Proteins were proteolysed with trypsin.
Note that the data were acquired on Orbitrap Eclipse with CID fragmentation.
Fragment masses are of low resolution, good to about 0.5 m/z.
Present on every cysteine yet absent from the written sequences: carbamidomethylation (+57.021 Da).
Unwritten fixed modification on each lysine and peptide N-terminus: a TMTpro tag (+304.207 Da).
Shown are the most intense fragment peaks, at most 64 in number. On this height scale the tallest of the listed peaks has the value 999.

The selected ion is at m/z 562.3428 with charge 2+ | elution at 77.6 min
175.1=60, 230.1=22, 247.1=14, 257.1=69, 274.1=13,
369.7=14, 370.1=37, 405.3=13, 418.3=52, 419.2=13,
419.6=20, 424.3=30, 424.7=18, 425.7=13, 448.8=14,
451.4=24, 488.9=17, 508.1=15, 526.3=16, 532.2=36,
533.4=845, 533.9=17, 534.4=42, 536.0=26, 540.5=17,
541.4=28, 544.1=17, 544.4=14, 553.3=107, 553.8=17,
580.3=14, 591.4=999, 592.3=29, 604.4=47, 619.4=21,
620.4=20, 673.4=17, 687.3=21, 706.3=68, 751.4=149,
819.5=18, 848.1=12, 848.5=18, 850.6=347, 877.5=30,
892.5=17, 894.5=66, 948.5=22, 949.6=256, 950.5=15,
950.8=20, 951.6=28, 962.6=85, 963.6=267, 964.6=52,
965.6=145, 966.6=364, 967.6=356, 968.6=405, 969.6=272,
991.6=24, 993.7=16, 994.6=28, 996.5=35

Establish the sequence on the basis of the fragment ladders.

At charge 2+, a precursor m/z of 562.3428 gives a neutral mass of 1122.671 Da.

y ions: C-terminus first, starting mass water plus a proton (19.018):
y1 175.1: +156.1 = R
y(n) 591.4: +416.3 = a gap, left open
y(n) 706.3: +114.9 = D
Intact peptide (MH+) less the final y ion: 417.4 = L/I with the terminal +304.21

b ladder, starting at 1.007 for a proton, read from the N-terminus:
b1 418.3: +417.3 = L/I with the terminal +304.21
b2 533.4: +115.1 = D
b3 604.4: +71.0 = A
b4 751.4: +147.0 = F
b5 850.6: +99.2 = V
b6 949.6: +99.0 = V
From: last b ion; to: whole peptide (MH+ - H2O); difference: 156.1 = R

Assigned peptide LDAFVVR, theoretical mass 1122.672 Da. Caveat: nothing in these steps tells L from I.

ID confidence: very high, 99%
Ions assigned: y1 (175.1), y2-NH3 (257.1), b1 (418.3), b1 isotope (419.2), b2 (533.4), precursor-H2O 2+ (553.3), y5 (591.4), y5 isotope (592.3), b3 (604.4), y6 (706.3), b4 (751.4), b5 (850.6), b6 (949.6), b6 isotope (950.5)